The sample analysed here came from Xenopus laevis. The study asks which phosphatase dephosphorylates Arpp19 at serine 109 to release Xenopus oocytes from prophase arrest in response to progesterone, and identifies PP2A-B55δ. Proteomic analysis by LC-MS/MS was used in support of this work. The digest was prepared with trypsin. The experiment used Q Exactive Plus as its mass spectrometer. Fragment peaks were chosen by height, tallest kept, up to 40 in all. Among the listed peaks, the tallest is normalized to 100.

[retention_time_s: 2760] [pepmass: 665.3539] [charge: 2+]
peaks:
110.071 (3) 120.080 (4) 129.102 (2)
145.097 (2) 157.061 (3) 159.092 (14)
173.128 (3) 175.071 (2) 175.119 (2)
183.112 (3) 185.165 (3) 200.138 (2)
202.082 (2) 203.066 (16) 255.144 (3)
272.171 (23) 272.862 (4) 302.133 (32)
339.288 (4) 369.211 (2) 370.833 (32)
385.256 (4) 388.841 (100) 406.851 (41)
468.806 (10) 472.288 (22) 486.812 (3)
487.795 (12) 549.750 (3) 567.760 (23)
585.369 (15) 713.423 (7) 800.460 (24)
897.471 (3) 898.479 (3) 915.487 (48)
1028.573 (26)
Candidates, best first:
1. SDVLDSQISLPR (confidence 0.99)
Calculated mass: 1328.6936 Da | Precursor mass error: -0.3 ppm | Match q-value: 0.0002 | Neutral mass: 1328.693 Da
Peaks accounted for: {"y(8)+": 915.487, "b(3)+": 302.133, "y(9)+": 1028.573, "y(7)+": 800.460, "y(2)+": 272.171, "y(4)+": 472.288, "b(2)+": 203.066, "y(5)+": 585.369, "y(6)+": 713.423, "y(3)+": 385.256, "y(2)-NH3+": 255.144, "y(8)-H2O+ iso1": 898.479, "y(8)-H2O+": 897.471, "a(2)+": 175.071, "y(1)+": 175.119}